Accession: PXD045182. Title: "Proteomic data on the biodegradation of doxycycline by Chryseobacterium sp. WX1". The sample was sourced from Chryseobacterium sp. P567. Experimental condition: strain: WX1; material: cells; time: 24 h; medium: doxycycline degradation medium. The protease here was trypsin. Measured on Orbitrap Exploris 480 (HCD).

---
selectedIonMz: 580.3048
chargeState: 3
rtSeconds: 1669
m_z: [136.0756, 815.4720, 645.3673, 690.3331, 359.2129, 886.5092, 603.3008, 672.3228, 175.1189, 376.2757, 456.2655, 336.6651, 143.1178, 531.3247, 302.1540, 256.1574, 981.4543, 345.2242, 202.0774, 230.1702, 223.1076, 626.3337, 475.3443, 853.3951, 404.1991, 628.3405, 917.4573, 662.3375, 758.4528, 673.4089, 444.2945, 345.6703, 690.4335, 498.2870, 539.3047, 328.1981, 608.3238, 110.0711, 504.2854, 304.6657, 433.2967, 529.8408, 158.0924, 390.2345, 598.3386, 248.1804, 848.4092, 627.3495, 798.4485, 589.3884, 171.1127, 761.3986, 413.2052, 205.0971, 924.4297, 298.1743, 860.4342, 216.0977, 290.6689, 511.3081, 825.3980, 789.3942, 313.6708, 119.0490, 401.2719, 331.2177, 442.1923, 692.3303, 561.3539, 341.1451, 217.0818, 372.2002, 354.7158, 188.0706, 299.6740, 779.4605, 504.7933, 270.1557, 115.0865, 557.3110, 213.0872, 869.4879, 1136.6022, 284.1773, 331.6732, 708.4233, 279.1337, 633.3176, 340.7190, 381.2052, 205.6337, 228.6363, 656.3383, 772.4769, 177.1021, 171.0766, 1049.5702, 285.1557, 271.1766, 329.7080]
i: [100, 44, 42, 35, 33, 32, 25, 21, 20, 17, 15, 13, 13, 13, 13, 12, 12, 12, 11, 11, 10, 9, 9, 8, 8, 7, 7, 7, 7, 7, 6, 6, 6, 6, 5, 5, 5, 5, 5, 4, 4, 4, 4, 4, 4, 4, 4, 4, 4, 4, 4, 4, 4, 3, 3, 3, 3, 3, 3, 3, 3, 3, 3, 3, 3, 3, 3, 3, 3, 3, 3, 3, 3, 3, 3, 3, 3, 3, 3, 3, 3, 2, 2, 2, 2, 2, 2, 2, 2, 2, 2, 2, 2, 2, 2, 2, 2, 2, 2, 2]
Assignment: [+229.1629]-EPM[+15.9949]SYAGINSVGLR - very strong
Chemical formula: C72[13C]4H124N19[15N]O24S
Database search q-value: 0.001
Measured neutral mass: 1737.893 Da
Order taken from the database: G12-L13
Peaks accounted for: immonium Y at 136.0756; internal-GI-CO at 143.1178; y1-NH3+ at 158.0924; internal-GI at 171.1127; y1+ at 175.1189; tag ion at 230.1702; y2-NH3+ at 271.1766; internal-GIN at 285.1557; y3-NH3+ at 328.1981; a1+ at 331.2177; y3+ at 345.2242; b1+ at 359.2129; y4+ at 444.2945; b2+ at 456.2655; y5+ at 531.3247; b3-CH4SO+ at 539.3047; b3+ at 603.3008; b4-CH4SO+ at 626.3337; y6-NH3+ at 628.3405; y12-H2O++ at 633.3176; y6+ at 645.3673; a4+ at 662.3375; b4-H2O+ at 672.3228; b4+ at 690.3331; y7+ at 758.4528; b5-CH4SO+ at 789.3942; y8-NH3+ at 798.4485; y8+ at 815.4720; a5+ at 825.3980; b5+ at 853.3951; b6-CH4SO+ at 860.4342; y9-NH3+ at 869.4879; y9+ at 886.5092; b7-CH4SO+ at 917.4573; b6+ at 924.4297; b7+ at 981.4543; y10+ at 1049.5702; y11+ at 1136.6022